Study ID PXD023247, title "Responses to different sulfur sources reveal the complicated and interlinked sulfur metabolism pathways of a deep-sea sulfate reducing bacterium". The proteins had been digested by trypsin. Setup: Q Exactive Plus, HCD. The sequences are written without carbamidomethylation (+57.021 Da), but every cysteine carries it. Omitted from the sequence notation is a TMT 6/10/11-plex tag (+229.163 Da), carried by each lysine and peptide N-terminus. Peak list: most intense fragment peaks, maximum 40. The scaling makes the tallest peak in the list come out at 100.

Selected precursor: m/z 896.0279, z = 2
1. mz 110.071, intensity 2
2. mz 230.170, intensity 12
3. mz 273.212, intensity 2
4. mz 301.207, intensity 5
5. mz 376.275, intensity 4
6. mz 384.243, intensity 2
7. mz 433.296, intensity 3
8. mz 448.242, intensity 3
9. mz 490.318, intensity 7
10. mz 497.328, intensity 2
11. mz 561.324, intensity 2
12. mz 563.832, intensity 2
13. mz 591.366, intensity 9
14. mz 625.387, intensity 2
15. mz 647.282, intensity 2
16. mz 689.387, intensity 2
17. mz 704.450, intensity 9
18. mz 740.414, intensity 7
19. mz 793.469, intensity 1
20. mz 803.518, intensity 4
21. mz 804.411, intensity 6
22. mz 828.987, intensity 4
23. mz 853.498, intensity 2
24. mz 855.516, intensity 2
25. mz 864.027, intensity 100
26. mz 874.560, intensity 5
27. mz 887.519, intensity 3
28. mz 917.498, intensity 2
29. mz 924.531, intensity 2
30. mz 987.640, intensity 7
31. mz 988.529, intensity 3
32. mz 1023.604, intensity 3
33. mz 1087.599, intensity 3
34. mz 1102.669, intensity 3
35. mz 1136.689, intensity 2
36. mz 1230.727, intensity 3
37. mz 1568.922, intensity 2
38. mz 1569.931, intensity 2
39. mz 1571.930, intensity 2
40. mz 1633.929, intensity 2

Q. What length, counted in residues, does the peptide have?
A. The peptide is 13 residues long.

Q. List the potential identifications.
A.
- AM[+15.9949]LQDIAVLTGGK, probability 0.99

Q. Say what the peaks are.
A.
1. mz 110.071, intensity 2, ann none
2. mz 230.170, intensity 12, ann tag ion
3. mz 273.212, intensity 2, ann a1+
4. mz 301.207, intensity 5, ann b1+
5. mz 376.275, intensity 4, ann y1+
6. mz 384.243, intensity 2, ann b2-CH4SO+
7. mz 433.296, intensity 3, ann y2+
8. mz 448.242, intensity 3, ann b2+
9. mz 490.318, intensity 7, ann y3+
10. mz 497.328, intensity 2, ann b3-CH4SO+
11. mz 561.324, intensity 2, ann b3+
12. mz 563.832, intensity 2, ann none
13. mz 591.366, intensity 9, ann y4+
14. mz 625.387, intensity 2, ann b4-CH4SO+
15. mz 647.282, intensity 2, ann none
16. mz 689.387, intensity 2, ann b4+
17. mz 704.450, intensity 9, ann y5+
18. mz 740.414, intensity 7, ann b5-CH4SO+
19. mz 793.469, intensity 1, ann none
20. mz 803.518, intensity 4, ann y6+
21. mz 804.411, intensity 6, ann b5+
22. mz 828.987, intensity 4, ann none
23. mz 853.498, intensity 2, ann b6-CH4SO+
24. mz 855.516, intensity 2, ann none
25. mz 864.027, intensity 100, ann precursor-CH4SO++
26. mz 874.560, intensity 5, ann y7+
27. mz 887.519, intensity 3, ann precursor-NH3++
28. mz 917.498, intensity 2, ann b6+
29. mz 924.531, intensity 2, ann b7-CH4SO+
30. mz 987.640, intensity 7, ann y8+
31. mz 988.529, intensity 3, ann b7+
32. mz 1023.604, intensity 3, ann b8-CH4SO+
33. mz 1087.599, intensity 3, ann b8+
34. mz 1102.669, intensity 3, ann y9+
35. mz 1136.689, intensity 2, ann b9-CH4SO+
36. mz 1230.727, intensity 3, ann y10+
37. mz 1568.922, intensity 2, ann none
38. mz 1569.931, intensity 2, ann none
39. mz 1571.930, intensity 2, ann none
40. mz 1633.929, intensity 2, ann none

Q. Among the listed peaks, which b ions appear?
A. b1, b2, b3, b4, b5, b6, b7 and b8.